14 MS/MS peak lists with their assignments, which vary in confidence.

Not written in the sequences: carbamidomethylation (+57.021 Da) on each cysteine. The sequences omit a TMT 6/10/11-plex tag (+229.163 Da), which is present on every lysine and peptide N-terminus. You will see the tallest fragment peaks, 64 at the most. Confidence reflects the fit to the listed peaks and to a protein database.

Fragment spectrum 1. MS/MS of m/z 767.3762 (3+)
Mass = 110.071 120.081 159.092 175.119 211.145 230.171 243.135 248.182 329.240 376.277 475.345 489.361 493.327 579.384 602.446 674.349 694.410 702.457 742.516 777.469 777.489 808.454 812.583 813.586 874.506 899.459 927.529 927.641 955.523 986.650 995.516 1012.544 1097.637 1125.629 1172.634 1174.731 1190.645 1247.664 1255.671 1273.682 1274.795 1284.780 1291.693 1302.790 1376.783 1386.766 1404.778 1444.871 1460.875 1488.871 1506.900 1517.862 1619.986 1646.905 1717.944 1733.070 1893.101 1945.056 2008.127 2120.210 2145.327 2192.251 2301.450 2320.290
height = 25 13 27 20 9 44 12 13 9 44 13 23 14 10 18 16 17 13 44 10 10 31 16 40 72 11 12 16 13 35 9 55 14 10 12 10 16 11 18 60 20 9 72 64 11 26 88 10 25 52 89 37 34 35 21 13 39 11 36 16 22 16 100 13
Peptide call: NSWGPQWGM(+15.99)NGYFLIER - about even
Precursor neutral mass: 2299.107 Da
Peak identities:
ion	m/z
immonium F	120.081
immonium W	159.092
y1	175.119
tag ion	230.171
b4	674.349
b6	899.459

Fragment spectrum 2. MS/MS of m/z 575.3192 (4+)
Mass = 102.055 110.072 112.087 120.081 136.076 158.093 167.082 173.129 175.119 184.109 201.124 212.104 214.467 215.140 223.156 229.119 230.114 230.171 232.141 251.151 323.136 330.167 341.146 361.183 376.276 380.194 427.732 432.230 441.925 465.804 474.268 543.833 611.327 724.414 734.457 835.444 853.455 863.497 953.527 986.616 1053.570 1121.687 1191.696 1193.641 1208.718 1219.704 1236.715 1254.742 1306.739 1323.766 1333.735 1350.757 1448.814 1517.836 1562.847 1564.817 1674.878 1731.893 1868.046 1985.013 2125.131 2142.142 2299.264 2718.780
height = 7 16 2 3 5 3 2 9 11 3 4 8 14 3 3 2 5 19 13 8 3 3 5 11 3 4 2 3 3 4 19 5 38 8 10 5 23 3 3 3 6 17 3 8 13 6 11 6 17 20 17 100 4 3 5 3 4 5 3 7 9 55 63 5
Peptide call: SDTSSKEIEEAMKR - highly likely
Formula: C88[13C]12H171N22[15N]3O33S | Share of listed intensity explained: 13% | Precursor neutral mass: 2297.248 Da
Peak identities:
ion	m/z
immonium E	102.055
immonium R-NH3	112.087
y1-NH3	158.093
y1	175.119
tag ion	230.171
b2	432.230
y4	734.457
y5	863.497
b13-H2O^2+	1053.570
b7	1193.641
b8	1306.739
b10	1564.817

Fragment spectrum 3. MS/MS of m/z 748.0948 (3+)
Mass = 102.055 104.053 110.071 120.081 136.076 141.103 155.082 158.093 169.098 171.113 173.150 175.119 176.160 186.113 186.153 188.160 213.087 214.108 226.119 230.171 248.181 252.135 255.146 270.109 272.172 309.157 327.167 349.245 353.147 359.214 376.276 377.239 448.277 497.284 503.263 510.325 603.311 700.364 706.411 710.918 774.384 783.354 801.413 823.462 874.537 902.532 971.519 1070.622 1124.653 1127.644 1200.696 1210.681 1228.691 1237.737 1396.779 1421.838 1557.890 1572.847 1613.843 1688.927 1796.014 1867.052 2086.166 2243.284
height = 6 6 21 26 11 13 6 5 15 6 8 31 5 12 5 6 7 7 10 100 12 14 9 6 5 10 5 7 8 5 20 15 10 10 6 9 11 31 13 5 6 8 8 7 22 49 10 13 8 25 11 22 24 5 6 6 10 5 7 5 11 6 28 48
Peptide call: ESAAADAGFALFEKK - about even
Precursor neutral mass: 2241.263 Da
Peak identities:
ion	m/z
immonium E	102.055
immonium F	120.081
tag ion	230.171
b1	359.214
y1	376.276
b6	774.384
y14-NH3	1867.052

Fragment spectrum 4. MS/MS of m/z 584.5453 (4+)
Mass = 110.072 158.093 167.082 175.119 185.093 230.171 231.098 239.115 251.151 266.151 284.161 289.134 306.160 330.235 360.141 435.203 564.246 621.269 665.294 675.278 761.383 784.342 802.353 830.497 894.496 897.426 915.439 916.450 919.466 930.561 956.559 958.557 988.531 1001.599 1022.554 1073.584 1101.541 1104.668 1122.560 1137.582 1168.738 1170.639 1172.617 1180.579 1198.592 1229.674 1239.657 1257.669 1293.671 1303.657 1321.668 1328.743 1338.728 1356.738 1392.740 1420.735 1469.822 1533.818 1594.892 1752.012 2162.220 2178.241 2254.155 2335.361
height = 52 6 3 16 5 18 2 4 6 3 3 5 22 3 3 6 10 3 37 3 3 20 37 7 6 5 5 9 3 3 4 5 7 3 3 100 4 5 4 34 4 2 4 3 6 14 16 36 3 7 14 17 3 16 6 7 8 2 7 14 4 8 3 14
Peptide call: M(+15.99)CKQDPSVLHTEEMR - almost certain
Formula: C91[13C]8H165N25[15N]2O31S3 | Share of listed intensity explained: 78% | Precursor neutral mass: 2334.152 Da
Peak identities:
ion	m/z
immonium H	110.072
y1-NH3	158.093
PS-H2O internal	167.082
y1	175.119
PS internal	185.093
tag ion	230.171
TE internal	231.098
HT internal	239.115
LH internal	251.151
PSV-H2O internal	266.151
PSV internal	284.161
y2-NH3	289.134
y2	306.160
TEE internal	360.141
y3	435.203
y4	564.246
y5	665.294
CKQD internal	761.383
y6-H2O	784.342
y6	802.353
b3-CH4SO	830.497
b3	894.496
y7-H2O	897.426
y7	915.439
b4-CH4SO	958.557
b4	1022.554
b5-CH4SO	1073.584
y9	1101.541
b5	1137.582
b6-CH4SO	1170.639
y10-H2O	1180.579
y10	1198.592
b7-CH4SO	1257.669
a7	1293.671
b7-H2O	1303.657
b7	1321.668
b8-CH4SO	1356.738
a8	1392.740
b8	1420.735
b9-CH4SO	1469.822
b9	1533.818

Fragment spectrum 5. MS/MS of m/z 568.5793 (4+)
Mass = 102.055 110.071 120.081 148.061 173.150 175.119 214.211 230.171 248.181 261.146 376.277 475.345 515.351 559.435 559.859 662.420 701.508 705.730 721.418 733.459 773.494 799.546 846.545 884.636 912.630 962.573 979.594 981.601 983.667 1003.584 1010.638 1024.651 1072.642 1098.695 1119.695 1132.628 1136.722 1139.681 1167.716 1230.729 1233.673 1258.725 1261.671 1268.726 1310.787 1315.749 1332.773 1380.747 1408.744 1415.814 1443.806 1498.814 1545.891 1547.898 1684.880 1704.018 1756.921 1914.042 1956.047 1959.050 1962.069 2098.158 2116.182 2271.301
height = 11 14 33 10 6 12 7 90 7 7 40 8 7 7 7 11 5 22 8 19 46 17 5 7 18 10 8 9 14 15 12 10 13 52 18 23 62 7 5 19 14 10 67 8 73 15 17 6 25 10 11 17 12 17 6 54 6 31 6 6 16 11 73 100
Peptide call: KADTEEEFLAFRK - almost certain
Formula: C95[13C]12H170N21[15N]3O29 | Share of listed intensity explained: 43% | Precursor neutral mass: 2270.288 Da
Peak identities:
ion	m/z
immonium E	102.055
immonium F	120.081
tag ion	230.171
y1	376.277
y2-NH3	515.351
a1	559.435
y3-NH3	662.420
y4-NH3	733.459
b3	773.494
y5-NH3	846.545
b5	1003.584
y6	1010.638
b6	1132.628
y7	1139.681
a7	1233.673
b7	1261.671
y8	1268.726
y9-NH3	1380.747
b8	1408.744
y10	1498.814
y12	1684.880
precursor	2271.301

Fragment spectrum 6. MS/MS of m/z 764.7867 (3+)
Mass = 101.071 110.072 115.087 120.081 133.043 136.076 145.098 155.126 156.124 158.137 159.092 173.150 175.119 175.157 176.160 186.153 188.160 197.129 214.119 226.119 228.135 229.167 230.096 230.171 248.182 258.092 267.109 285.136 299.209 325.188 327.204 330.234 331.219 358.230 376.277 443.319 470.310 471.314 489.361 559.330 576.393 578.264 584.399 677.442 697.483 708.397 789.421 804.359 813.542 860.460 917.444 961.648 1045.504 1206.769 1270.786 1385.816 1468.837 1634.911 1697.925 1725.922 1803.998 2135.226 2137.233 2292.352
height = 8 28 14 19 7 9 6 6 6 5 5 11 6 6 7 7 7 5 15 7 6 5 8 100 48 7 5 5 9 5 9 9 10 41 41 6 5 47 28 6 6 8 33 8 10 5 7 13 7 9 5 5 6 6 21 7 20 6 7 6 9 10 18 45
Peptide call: TVETEAVQMLKDIK - highly likely
Formula: C93[13C]12H181N20[15N]3O30S | Share of listed intensity explained: 31% | Precursor neutral mass: 2291.338 Da
Peak identities:
ion	m/z
immonium Q	101.071
tag ion	230.171
b1	331.219
y1	376.277
y2	489.361
b3	559.330
b5	789.421
b6	860.460
y4	961.648
b12	1803.998
precursor	2292.352

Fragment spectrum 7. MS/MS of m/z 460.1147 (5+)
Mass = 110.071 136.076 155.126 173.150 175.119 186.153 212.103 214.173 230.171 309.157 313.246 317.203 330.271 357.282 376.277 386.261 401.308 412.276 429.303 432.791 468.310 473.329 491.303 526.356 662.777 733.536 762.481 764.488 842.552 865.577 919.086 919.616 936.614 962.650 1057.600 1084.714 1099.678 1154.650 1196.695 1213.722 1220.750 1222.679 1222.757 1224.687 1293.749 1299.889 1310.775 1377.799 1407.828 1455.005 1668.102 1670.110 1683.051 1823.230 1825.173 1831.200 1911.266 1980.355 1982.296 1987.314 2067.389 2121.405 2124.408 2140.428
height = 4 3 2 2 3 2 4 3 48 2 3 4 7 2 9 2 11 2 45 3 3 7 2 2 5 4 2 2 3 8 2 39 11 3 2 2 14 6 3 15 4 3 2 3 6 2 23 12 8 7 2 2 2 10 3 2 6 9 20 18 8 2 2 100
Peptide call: SPAKPKAVKPK - highly likely
Formula: C93[13C]20H195N20[15N]5O23 | Share of listed intensity explained: 16% | Precursor neutral mass: 2295.537 Da
Peak identities:
ion	m/z
tag ion	230.171
b1	317.203
y1	376.277
a2	386.261
y2	473.329
b4	842.552
y7	1455.005
y10	1980.355

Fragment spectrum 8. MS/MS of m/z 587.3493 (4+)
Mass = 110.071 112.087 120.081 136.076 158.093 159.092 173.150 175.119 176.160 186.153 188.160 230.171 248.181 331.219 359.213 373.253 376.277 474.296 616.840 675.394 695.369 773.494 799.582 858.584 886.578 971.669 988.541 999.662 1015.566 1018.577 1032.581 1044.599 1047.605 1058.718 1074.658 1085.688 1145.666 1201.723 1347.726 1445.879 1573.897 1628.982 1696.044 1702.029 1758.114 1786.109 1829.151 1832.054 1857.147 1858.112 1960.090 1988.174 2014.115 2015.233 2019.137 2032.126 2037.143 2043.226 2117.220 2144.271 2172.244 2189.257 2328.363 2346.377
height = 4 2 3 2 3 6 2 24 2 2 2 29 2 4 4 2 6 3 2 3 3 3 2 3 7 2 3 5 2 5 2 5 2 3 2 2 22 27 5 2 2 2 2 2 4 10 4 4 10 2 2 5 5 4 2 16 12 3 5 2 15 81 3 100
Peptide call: EGKLISDINKAWER - almost certain
Formula: C97[13C]12H179N24[15N]3O29 | Share of listed intensity explained: 57% | Precursor neutral mass: 2345.368 Da
Peak identities:
ion	m/z
immonium R-NH3	112.087
y1-NH3	158.093
immonium W	159.092
y1	175.119
tag ion	230.171
a1	331.219
b1	359.213
b3	773.494
a4	858.584
b4	886.578
a5	971.669
b5	999.662
y6	1032.581
y7	1145.666
b7	1201.723
y9	1347.726
y11	1573.897
a10	1758.114
b10	1786.109
a11	1829.151
b11	1857.147
y13	1988.174
a12	2015.233
b12	2043.226
precursor	2346.377

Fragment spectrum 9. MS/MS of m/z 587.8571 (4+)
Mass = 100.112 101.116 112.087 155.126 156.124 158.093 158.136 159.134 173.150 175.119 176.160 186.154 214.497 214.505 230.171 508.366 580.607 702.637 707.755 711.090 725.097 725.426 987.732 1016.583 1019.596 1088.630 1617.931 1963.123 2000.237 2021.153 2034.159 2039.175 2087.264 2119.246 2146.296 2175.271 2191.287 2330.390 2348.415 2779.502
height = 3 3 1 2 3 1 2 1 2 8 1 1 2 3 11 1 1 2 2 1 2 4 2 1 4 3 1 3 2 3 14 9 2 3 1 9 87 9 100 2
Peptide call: AKKPEKEASNSSR - highly likely
Formula: C90[13C]16H182N24[15N]4O30 | Share of listed intensity explained: 41% | Precursor neutral mass: 2347.399 Da
Peak identities:
ion	m/z
immonium R-NH3	112.087
y1-NH3	158.093
y1	175.119
tag ion	230.171
b3^2+	508.366
a3	987.732
b10	2000.237
b11	2087.264
precursor	2348.415

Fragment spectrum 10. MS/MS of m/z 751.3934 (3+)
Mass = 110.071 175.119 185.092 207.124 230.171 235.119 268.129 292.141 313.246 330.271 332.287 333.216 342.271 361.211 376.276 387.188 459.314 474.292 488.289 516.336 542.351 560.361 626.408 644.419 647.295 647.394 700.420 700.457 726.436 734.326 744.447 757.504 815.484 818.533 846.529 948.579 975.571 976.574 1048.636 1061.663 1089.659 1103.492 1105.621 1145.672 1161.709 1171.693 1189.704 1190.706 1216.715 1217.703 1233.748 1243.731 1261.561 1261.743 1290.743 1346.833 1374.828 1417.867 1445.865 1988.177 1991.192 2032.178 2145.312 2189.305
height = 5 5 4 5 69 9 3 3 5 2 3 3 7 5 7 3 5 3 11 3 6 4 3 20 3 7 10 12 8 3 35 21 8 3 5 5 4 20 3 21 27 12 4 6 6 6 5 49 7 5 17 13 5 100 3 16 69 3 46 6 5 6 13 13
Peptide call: SLTLLPHGTPNSASPCSQR - highly likely
Formula: C92[13C]4H159N28[15N]O31S | Share of listed intensity explained: 18% | Precursor neutral mass: 2251.158 Da
Peak identities:
ion	m/z
immonium H	110.071
y1	175.119
tag ion	230.171
b4-H2O	626.408
b4	644.419
y5	647.295
y6	734.326
b5	757.504
b8	1048.636
y10	1103.492
y12	1261.561

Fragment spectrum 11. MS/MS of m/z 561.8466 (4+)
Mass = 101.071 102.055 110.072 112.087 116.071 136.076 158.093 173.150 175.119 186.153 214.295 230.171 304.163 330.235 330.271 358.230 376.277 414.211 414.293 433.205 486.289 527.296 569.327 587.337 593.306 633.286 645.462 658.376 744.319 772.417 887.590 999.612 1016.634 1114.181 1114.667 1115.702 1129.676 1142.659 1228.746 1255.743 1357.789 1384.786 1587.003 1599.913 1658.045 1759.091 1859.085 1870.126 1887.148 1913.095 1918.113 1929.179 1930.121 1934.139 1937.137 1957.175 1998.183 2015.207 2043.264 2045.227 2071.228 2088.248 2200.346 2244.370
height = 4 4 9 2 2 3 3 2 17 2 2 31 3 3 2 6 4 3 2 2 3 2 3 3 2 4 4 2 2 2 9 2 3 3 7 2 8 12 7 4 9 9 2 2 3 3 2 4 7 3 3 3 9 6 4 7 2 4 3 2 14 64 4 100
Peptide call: QQTANKVEIEKIR - almost certain
Formula: C90[13C]12H177N24[15N]3O28 | Share of listed intensity explained: 56% | Precursor neutral mass: 2243.357 Da
Peak identities:
ion	m/z
immonium Q	101.071
immonium E	102.055
immonium R-NH3	112.087
y1-NH3	158.093
y1	175.119
tag ion	230.171
a1	330.235
b1	358.230
b2	486.289
b3-H2O	569.327
b3	587.337
y3	645.462
b4	658.376
b5	772.417
y5	887.590
y6-NH3	999.612
y6	1016.634
y7	1115.702
b6	1129.676
b7	1228.746
b8	1357.789
y9	1587.003
b10	1599.913
y10	1658.045
y11	1759.091
y12-NH3	1870.126
y12	1887.148
a11	1929.179
b11	1957.175
precursor	2244.370

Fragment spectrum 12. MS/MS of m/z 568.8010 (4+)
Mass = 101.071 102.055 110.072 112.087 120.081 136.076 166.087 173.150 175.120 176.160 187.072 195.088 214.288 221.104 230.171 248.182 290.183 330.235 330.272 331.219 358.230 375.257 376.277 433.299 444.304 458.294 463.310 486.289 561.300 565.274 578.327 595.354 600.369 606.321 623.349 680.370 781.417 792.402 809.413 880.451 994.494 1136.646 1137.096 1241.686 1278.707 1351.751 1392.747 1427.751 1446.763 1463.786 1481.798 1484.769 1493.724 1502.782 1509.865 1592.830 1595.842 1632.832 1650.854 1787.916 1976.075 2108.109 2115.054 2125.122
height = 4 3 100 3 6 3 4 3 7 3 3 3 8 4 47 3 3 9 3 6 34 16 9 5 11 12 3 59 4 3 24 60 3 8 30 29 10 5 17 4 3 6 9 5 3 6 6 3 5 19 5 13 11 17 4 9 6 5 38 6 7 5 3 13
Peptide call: QQHGEANKENIRQDF - almost certain
Formula: C91[13C]8H156N28[15N]2O31 | Share of listed intensity explained: 66% | Precursor neutral mass: 2271.175 Da
Peak identities:
ion	m/z
immonium Q	101.071
immonium E	102.055
immonium H	110.072
immonium R-NH3	112.087
immonium F	120.081
y1	166.087
GE internal	187.072
HG internal	195.088
tag ion	230.171
a1	330.235
b1	358.230
a2	458.294
b2	486.289
y4	565.274
a3	595.354
b3-NH3	606.321
b3	623.349
b4	680.370
a5	781.417
y6	792.402
b5	809.413
b6	880.451
b7	994.494
y8	1278.707
b8	1351.751
y9	1392.747
y10-NH3	1446.763
y10	1463.786
y11	1592.830
y12-NH3	1632.832

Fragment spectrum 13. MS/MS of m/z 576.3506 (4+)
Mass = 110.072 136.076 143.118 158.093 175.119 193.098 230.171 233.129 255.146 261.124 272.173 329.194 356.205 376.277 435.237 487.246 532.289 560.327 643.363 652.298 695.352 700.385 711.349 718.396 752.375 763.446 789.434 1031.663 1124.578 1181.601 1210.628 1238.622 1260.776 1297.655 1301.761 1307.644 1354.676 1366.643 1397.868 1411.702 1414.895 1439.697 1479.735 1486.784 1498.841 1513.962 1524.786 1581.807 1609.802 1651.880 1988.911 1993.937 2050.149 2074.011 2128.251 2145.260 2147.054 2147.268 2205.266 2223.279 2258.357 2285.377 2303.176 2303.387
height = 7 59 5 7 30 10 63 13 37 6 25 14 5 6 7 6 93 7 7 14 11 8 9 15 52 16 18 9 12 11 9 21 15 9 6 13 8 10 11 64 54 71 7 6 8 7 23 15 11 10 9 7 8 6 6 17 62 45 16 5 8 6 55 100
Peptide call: ATSATGAVPKGGGKGVTR - highly likely
Formula: C91[13C]12H179N26[15N]3O29 | Share of listed intensity explained: 17% | Precursor neutral mass: 2301.373 Da
Peak identities:
ion	m/z
y1-NH3	158.093
y1	175.119
tag ion	230.171
b4	560.327
b5-H2O	643.363
b6-H2O	700.385
b6	718.396
b7	789.434
y10-NH3	1397.868
y10	1414.895
y11	1513.962

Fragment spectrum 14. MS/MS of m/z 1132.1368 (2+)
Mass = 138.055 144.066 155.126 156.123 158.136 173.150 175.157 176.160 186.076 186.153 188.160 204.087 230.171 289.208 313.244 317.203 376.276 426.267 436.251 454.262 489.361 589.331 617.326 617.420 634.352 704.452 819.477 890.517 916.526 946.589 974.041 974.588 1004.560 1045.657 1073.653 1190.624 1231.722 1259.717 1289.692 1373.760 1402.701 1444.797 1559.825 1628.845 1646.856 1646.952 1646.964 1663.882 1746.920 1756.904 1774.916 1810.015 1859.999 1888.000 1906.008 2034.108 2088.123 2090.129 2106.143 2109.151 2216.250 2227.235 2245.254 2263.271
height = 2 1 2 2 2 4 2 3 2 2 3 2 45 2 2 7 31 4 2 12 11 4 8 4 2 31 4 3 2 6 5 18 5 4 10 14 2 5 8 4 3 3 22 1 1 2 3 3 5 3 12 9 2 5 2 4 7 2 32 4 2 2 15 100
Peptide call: SHYKVGENADSQIK - almost certain
Formula: C91[13C]12H166N23[15N]3O30 | Share of listed intensity explained: 79% | Precursor neutral mass: 2262.259 Da
Peak identities:
ion	m/z
tag ion	230.171
a1	289.208
b1	317.203
y1	376.276
a2	426.267
b2-H2O	436.251
b2	454.262
y2	489.361
a3	589.331
b3	617.326
y3	617.420
y4	704.452
y5	819.477
y6	890.517
a4	946.589
y13^2+	974.041
b4	974.588
y7	1004.560
a5	1045.657
b5	1073.653
y9	1190.624
a7	1231.722
b7	1259.717
y10	1289.692
b8	1373.760
b9	1444.797
b10	1559.825
b11-H2O	1628.845
b11	1646.856
y11	1646.952
a12	1746.920
b12-H2O	1756.904
b12	1774.916
y12	1810.015
a13	1859.999
b13	1888.000
precursor	2263.271

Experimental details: The sample derives from Homo sapiens. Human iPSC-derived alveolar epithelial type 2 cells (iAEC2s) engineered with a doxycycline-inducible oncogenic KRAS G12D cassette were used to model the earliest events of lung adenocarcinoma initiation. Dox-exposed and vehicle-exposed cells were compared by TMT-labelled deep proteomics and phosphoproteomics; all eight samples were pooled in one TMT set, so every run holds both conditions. Protease: trypsin. Instrument: Q Exactive HF-X. Multiply charged fragments may be listed at their singly charged m/z, since the data were charge-deconvoluted.